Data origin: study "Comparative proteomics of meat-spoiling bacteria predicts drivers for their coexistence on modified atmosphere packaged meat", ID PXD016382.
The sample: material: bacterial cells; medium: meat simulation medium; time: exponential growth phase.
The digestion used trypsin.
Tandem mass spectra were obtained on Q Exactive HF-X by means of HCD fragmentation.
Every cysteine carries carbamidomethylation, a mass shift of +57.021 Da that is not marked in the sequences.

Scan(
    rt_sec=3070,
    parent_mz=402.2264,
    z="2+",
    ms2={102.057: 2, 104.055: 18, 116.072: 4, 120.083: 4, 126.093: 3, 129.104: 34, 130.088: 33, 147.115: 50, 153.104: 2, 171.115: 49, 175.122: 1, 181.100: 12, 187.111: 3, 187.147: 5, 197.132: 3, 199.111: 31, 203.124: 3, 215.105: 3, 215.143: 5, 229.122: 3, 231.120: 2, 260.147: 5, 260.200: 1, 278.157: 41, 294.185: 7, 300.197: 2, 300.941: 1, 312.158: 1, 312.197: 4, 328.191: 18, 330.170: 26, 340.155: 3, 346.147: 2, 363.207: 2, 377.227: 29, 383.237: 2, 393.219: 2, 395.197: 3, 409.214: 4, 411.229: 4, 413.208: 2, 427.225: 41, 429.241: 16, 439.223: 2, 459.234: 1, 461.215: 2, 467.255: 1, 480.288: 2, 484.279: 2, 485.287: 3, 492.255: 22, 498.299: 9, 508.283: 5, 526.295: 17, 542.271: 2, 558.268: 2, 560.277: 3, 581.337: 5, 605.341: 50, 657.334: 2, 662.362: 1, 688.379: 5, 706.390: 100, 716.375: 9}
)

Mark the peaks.
147.115 -> y(1) +K | 278.157 -> y(2) +M | 377.227 -> y(3) +V | 492.255 -> y(4) +D | 605.341 -> y(5) +L | 706.390 -> y(6) +T | 199.111 -> b(2) +PT | 312.197 -> b(3) +L | 427.225 -> b(4) +D | 526.295 -> b(5) +V | 657.334 -> b(6) +M | 129.104 -> y(1)-H2O | 130.088 -> y(1)-NH3 | 260.147 -> y(2)-H2O | 688.379 -> y(6)-H2O | 181.100 -> b(2)-H2O | 294.185 -> b(3)-H2O | 409.214 -> b(4)-H2O | 508.283 -> b(5)-H2O | 171.115 -> a(2) | 498.299 -> a(5) | 393.219 -> precursor-H2O++ | 187.111 -> DV-CO internal | 187.147 -> TL-CO internal | 197.132 -> TL-H2O internal | 203.124 -> VM-CO internal | 215.105 -> DV internal | 215.143 -> TL internal | 229.122 -> LD internal | 231.120 -> VM internal | 312.158 -> TLD-H2O internal | 328.191 -> LDV internal | 330.170 -> TLD internal | 346.147 -> DVM internal | 429.241 -> TLDV internal | 459.234 -> LDVM internal | 104.055 -> Imm-M

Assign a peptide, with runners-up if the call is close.
1. PTLDVMK | 99%